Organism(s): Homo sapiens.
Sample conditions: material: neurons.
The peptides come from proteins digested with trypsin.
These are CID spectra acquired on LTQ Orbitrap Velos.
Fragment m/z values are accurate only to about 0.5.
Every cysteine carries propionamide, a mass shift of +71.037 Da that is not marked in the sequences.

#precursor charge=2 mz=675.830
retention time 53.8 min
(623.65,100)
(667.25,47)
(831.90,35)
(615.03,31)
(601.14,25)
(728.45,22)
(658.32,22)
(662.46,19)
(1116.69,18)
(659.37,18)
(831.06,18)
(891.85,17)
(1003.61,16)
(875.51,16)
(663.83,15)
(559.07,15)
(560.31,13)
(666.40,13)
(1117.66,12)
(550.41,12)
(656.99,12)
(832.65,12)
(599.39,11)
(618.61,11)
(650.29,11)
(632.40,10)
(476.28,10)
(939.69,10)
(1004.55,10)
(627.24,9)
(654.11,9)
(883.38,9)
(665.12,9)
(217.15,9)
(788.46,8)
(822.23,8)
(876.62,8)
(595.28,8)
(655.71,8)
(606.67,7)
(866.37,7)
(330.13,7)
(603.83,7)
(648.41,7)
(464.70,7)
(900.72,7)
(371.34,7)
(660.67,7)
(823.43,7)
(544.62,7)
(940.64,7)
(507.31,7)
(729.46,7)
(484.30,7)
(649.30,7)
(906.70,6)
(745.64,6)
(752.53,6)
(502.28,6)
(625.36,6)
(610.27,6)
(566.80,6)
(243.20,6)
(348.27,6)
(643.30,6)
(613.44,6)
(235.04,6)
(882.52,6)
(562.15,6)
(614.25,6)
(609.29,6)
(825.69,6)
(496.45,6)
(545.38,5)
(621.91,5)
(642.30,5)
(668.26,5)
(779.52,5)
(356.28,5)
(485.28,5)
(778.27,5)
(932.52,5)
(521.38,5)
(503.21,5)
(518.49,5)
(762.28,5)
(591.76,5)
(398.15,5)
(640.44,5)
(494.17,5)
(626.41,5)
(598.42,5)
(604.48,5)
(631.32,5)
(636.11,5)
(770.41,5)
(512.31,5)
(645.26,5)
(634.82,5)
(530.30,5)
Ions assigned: 623.65 is b11++ | 667.25 is prec-H2O++ | 728.45 is b6 | 1116.69 is b10 | 1003.61 is b9 | 875.51 is b7 | 559.07 is b10++ | 1117.66 is b10 isotope | 599.39 is b5 | 476.28 is y5 | 1004.55 is b9 isotope | 217.15 is y2-H2O | 876.62 is b7 isotope | 729.46 is b6 isotope | 484.30 is b4 | 752.53 is y7 | 348.27 is y3 | 356.28 is b3 | 932.52 is b8
Candidate: LNKQDEFGALES (confidence 99%)
Cleavages seen: 9 of 11; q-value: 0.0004; Source protein: Glycine cleavage system H protein, mitochondrial (GCSH, P23434); Protein positions: 94-105; Species: Homo sapiens; Termini: one end was not made by the enzyme; Stretches of unproven order: L1-K3